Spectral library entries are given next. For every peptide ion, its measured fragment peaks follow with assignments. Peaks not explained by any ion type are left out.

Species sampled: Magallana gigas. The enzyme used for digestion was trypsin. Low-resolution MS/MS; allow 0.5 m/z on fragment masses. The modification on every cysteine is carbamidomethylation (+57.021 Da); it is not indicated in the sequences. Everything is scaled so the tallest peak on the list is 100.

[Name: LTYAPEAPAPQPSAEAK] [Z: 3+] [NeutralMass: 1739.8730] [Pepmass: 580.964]
414.42 <100.0> y8++
422.40 <14.7> b8++
449.50 <65.5> y9++
457.89 <21.5> b9++
498.43 <46.8> y10++
533.73 <6.8> y11++
602.29 <32.6> y6
603.30 <7.8> y6 isotope
646.95 <50.5> y13++
675.41 <8.0> b6
728.40 <9.4> b7-H2O
746.38 <24.9> b7
747.42 <9.1> b7 isotope
764.03 <25.1> y15++
827.42 <31.6> y8
828.46 <11.4> y8 isotope
898.42 <41.9> y9
899.43 <21.4> y9 isotope
914.42 <37.8> b9
915.43 <22.2> b9 isotope
Certainty: 99%